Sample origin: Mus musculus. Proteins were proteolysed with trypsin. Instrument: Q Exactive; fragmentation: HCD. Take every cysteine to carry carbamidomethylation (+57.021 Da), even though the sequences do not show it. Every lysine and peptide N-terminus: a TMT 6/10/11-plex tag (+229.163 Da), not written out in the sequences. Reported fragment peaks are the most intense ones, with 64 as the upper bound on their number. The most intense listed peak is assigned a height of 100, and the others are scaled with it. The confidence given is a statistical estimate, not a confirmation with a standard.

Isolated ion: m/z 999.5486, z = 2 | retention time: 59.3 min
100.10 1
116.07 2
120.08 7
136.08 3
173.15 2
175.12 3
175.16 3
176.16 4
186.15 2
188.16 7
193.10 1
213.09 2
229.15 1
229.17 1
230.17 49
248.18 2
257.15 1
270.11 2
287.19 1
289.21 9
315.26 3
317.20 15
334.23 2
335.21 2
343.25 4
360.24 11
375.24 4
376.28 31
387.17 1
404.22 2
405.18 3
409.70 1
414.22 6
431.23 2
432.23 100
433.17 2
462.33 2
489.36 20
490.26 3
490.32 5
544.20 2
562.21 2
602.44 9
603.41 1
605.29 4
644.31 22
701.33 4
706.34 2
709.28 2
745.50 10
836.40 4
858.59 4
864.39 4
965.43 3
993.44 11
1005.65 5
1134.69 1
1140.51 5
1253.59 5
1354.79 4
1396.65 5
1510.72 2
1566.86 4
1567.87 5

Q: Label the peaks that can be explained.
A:
mz,ion
376.28,y(1)
489.36,y(2)
602.44,y(3)
745.50,y(4)
858.59,y(5)
1005.65,y(6)
1134.69,y(7)
1354.79,y(9)
1566.86,y(11)
317.20,b(1)
432.23,b(2)
644.31,b(4)
701.33,b(5)
864.39,b(6)
993.44,b(7)
1140.51,b(8)
1253.59,b(9)
1396.65,b(10)
414.22,b(2)-H2O
289.21,a(1)
836.40,a(6)
213.09,int DP
229.15,int LE(+14.02)-CO
257.15,int LE(+14.02)
270.11,int PDG
404.22,int FLE(+14.02)
433.17,int PDGY
562.21,int PDGYE
709.28,int PDGYEF
120.08,imm. F
136.08,imm. Y
230.17,cleaved tag
1567.87,y(11) isotope

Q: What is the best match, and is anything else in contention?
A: {"SDPDGYEFLE(+14.02)ILK": "90%"}

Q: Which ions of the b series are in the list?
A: b1, b2, b4, b5, b6, b7, b8, b9 and b10.

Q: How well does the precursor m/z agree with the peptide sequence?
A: Since the calculated m/z is 999.5454, the error works out to +3.2 ppm.